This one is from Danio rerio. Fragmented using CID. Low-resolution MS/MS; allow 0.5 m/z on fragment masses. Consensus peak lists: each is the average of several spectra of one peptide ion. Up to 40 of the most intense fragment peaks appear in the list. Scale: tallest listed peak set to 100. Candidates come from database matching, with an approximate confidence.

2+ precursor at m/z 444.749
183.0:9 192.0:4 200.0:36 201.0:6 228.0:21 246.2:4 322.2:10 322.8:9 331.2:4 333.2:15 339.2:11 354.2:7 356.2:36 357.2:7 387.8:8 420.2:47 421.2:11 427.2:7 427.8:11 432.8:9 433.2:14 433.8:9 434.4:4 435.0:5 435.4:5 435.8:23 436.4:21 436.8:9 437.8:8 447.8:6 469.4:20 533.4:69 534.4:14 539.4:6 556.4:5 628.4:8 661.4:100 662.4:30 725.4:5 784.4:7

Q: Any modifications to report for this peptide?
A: No reportable modification.

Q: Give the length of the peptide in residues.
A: Number of residues: 8.

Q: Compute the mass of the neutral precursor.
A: 887.483 Da, where the mass equals 2 times (m/z − 1.00728).

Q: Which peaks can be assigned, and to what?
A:
  246.2 y_2 +AR
  333.2 y_3 +S
  420.2 y_4 +S
  533.4 y_5 +I
  661.4 y_6 +Q
  331.2 y_6^2
  387.8 y_7^2 +L
  228.0 b_2 +NL
  356.2 b_3 +Q
  469.4 b_4 +I
  556.4 b_5 +S
  339.2 b_3-17
  539.4 b_5-17
  200.0 a_2
  435.8 precursor-18^2
  357.2 b_3 isotope
  421.2 y_4 isotope
  534.4 y_5 isotope
  662.4 y_6 isotope

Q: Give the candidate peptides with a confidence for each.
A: NLQISSAR (prob. 99%)

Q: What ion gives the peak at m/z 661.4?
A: That peak, m/z 661.4, is y_6: the last 6 residues (QISSAR), charge 1+.

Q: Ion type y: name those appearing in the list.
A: y2, y3, y4, y5, y6 and y7.

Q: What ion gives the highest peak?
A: Ion y_6 is the peak at m/z 661.4: the last 6 residues (QISSAR), charge 1+.